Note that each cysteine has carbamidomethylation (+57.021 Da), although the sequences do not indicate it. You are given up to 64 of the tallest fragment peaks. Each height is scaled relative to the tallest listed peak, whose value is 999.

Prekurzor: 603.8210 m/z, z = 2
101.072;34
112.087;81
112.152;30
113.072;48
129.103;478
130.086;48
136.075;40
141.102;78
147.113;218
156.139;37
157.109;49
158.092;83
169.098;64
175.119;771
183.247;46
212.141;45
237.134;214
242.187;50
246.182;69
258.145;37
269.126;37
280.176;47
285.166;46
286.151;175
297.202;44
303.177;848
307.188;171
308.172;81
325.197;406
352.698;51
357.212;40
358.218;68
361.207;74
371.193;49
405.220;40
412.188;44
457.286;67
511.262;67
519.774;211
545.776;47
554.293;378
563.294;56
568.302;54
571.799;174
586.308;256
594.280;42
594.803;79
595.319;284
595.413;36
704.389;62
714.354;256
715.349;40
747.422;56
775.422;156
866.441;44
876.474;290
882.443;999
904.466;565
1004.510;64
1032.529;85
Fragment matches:
mz,ion
101.07,imm Q
112.09,imm R-NH3
141.10,a2
157.11,y1-H2O
158.09,y1-NH3
169.10,b2
175.12,y1
285.17,y2-H2O
286.15,y2-NH3
297.20,a3
303.18,y2
307.19,b3-H2O
308.17,b3-NH3
325.20,b3
352.70,b8²⁺
405.22,b4-NH3
511.26,y10-NH3²⁺
519.77,y10²⁺
568.30,y11²⁺
704.39,b8
714.35,y7
747.42,a9
775.42,b9
876.47,a10
882.44,y9
904.47,b10
1032.53,b11
Peptide: APRPAPGGAEQR
Certainty: very high, 99%
Modifications: none
Chemical formula: C50H83N19O16
Theoretical neutral mass: 1205.6265 Da
Explained intensity: 64%
Cleavages seen: 8 of 11
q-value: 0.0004
Organism: Homo sapiens
Observed mass: 1205.627 Da

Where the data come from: Sample origin: Homo sapiens. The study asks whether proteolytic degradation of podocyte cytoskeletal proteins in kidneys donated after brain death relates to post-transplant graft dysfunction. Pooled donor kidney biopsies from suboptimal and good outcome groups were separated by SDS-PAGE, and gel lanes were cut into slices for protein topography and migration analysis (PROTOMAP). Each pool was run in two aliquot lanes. Protease used: trypsin. Analysis was carried out on Q Exactive HF.